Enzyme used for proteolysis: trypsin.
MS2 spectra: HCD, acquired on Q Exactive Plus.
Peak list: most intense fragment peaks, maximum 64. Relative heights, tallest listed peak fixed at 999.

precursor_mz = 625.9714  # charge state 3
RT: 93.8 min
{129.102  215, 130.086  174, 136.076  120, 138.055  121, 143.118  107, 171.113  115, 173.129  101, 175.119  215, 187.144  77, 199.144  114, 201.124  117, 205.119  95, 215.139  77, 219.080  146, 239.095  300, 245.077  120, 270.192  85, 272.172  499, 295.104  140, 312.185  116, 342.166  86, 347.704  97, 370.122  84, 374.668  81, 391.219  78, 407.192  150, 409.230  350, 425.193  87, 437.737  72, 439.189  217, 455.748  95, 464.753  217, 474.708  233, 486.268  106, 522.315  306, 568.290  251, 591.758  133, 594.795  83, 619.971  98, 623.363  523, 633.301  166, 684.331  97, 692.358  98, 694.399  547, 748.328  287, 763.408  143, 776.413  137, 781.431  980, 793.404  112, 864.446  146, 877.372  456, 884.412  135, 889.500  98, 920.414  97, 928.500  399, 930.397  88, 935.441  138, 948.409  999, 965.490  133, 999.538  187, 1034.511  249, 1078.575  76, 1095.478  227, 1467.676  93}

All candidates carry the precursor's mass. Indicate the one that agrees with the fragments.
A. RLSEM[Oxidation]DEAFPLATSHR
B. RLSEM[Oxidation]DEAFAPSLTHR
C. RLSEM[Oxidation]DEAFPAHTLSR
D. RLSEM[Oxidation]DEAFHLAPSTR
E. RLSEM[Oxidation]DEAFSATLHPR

Candidate E. Matches among the b and y ions: 16 for A, 16 for B, 16 for C, 16 for D and 26 for E.

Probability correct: 0.99
Fragment ions:
mz,ion
948.409,b8
781.431,y7
694.399,y6
623.363,y5
272.172,y2
877.372,b7
928.500,y8
409.230,y3
522.315,y4
748.328,b6
474.708,b8 2+
1095.478,b9
464.753,y8 2+
439.189,b7 2+
175.119,y1
999.538,y9
633.301,b5
407.192,internal FSAT
884.412,b8-CH4SO
591.758,b10 2+
245.077,internal DE
201.124,internal LS
312.185,y5 2+
486.268,b4
173.129,internal LS-CO
619.971,p-H2O 3+
684.331,b6-CH4SO
920.414,a8
347.704,y6 2+
455.748,y8-H2O 2+
205.119,y3 2+
1467.676,b13
930.397,b8-H2O
270.192,b2
374.668,b6 2+
391.219,y7 2+
215.139,internal TL
187.144,internal TL-CO
Likely also present: AVLTATSSLTER/2 at m/z 624.84, with b2 171.113, y6 692.358, y7 793.404, y8 864.446, y9 965.490, y10 1078.575